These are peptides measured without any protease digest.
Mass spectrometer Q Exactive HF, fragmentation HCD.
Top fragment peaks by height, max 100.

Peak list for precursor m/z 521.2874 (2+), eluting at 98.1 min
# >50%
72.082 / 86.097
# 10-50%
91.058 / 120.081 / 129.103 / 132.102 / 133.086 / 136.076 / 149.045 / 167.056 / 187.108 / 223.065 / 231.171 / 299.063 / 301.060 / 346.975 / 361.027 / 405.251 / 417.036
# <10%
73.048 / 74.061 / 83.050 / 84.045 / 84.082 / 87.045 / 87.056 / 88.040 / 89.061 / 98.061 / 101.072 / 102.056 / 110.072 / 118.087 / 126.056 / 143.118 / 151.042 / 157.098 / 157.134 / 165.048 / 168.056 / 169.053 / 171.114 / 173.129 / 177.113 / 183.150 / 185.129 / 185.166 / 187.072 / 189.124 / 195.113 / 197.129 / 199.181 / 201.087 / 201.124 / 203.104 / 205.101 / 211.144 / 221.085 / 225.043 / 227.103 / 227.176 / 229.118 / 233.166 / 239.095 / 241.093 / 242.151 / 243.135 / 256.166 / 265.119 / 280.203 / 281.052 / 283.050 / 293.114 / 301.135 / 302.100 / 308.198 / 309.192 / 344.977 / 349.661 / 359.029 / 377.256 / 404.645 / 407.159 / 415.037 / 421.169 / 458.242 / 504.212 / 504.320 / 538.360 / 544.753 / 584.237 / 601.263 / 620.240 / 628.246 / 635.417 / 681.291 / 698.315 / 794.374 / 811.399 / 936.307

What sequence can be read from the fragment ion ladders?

The precursor ion (m/z 521.2874, charge 2+) has a neutral mass of 1040.560 Da.

y ladder (C-terminus first), start = water + proton (19.018):
y1 132.102: +113.084 = L/I
y2 231.171: +99.069 = V
y? 538.360: +307.189 = a gap of unknown composition
y? 635.417: +97.057 = P
The gap from the last y ion to the whole peptide (MH+) is 406.15, which corresponds to a gap of unknown composition

b ladder (N-terminus first), start = proton (1.007):
b2 293.114: +292.107 = maybe E + Y; order not shown
b3 407.159: +114.045 = N
b4 504.212: +97.053 = P
b5 601.263: +97.051 = P
b6 698.315: +97.052 = P
b7 811.399: +113.084 = L/I
MH+ - H2O - last b ion: 212.16 = maybe L/I + V; order not shown

From these steps alone: [292.107]NPPPLVL. I and L are not distinguished.

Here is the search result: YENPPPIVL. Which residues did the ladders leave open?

YE weighs 292.106, for the gap of 292.107.
Its calculated mass is 1040.554 Da, and the precursor gives 1040.560.

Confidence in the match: secure
Peak labels:
132.102,y1
231.171,y2
538.360,y5
635.417,y6
293.114,b2
407.159,b3
504.212,b4
601.263,b5
698.315,b6
811.399,b7
584.237,b5-NH3
681.291,b6-NH3
794.374,b7-NH3
265.119,a2
308.198,internal PPI
405.251,internal PPPI
504.320,internal PPPIV
72.082,Imm-V
84.045,Imm-E-H2O
86.097,Imm-L/I
87.056,Imm-N
102.056,Imm-E
136.076,Imm-Y